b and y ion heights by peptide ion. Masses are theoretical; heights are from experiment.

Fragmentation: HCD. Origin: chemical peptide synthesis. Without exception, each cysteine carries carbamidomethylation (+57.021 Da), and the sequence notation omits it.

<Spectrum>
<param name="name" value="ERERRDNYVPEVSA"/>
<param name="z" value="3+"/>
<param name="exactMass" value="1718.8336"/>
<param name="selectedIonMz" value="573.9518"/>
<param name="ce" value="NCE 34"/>
<mz>177.0870 276.1554 364.2015 421.7150 478.7365 502.2508 560.2681 609.8024 658.3287 722.8500 764.3825 772.3842</mz>
<intensity>370 20 30 50 20 20 60 230 60 1000 40 140</intensity>
<ann>"y2+" "y3+" "b5++" "b6++" "b7++" "y5+" "b8++" "b9++" "b10++" "b11++" "y7+" "b12++"</ann>
</Spectrum>

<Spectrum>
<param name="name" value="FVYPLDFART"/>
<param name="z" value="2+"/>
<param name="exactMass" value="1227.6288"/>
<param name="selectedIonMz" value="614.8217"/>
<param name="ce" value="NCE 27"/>
<mz>247.1441 347.2037 410.2216 491.7533 494.2722 609.2991 722.3832 819.4359 982.4993 1081.5676</mz>
<intensity>550 10 480 780 70 100 100 1000 470 20</intensity>
<ann>"b2+" "y3+" "y7++" "y8++" "y4+" "y5+" "y6+" "y7+" "y8+" "y9+"</ann>
</Spectrum>

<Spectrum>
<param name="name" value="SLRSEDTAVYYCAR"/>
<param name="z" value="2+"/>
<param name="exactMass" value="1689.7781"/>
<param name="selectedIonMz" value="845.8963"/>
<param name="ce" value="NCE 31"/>
<mz>175.1190 201.1234 246.1561 357.2245 406.1867 430.7090 569.2501 573.2991 688.3260 732.3134 745.8383 789.3737 831.3818 860.4108 902.4189 959.4792 1003.4666 1118.4935 1122.5426 1285.6060 1334.5681</mz>
<intensity>390 160 80 300 110 70 60 220 1000 180 90 50 310 150 130 330 910 180 180 90 270</intensity>
<ann>"y1+" "b2+" "y2+" "b3+" "y3+" "b8++" "y4+" "b5+" "b6+" "y5+" "y12++" "b7+" "y6+" "b8+" "y7+" "b9+" "y8+" "y9+" "b10+" "b11+" "y11+"</ann>
</Spectrum>

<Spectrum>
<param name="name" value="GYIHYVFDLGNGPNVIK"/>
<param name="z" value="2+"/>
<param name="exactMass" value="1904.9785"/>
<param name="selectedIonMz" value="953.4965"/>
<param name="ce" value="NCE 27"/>
<mz>147.1128 221.0921 260.1969 334.1761 359.2653 471.2350 570.3610 627.3824 634.2984 733.3668 741.4254 774.3675 786.9121 798.4468 823.9017 843.4541 880.4352 911.5309 995.4622 1026.5579 1108.5463 1165.5676 1173.6262 1272.6947 1279.6106 1336.6321 1435.7579 1572.8169 1646.7961</mz>
<intensity>115 115 231 38 77 923 115 269 1000 808 154 77 1000 461 192 154 308 500 269 346 269 77 885 961 115 77 769 192 77</intensity>
<ann>"y1+" "b2+" "y2+" "b3+" "y3+" "b4+" "y5+" "y6+" "b5+" "b6+" "y7+" "b14++" "y14++" "y8+" "b15++" "y15++" "b7+" "y9+" "b8+" "y10+" "b9+" "b10+" "y11+" "y12+" "b11+" "b12+" "y13+" "y14+" "b15+"</ann>
</Spectrum>

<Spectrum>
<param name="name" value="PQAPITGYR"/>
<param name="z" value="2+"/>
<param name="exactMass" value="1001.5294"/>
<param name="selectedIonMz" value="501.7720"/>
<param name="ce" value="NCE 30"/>
<mz>175.1190 226.1186 297.1557 338.1823 353.6978 389.2163 395.2037 453.2456 496.2514 507.2926 609.3355 706.3882 777.4254 905.4839</mz>
<intensity>40 790 510 10 100 20 50 20 90 10 40 1000 950 250</intensity>
<ann>"y1+" "b2+" "b3+" "y2+" "y6++" "y7++" "y3+" "y8++" "y4+" "b5+" "y5+" "y6+" "y7+" "y8+"</ann>
</Spectrum>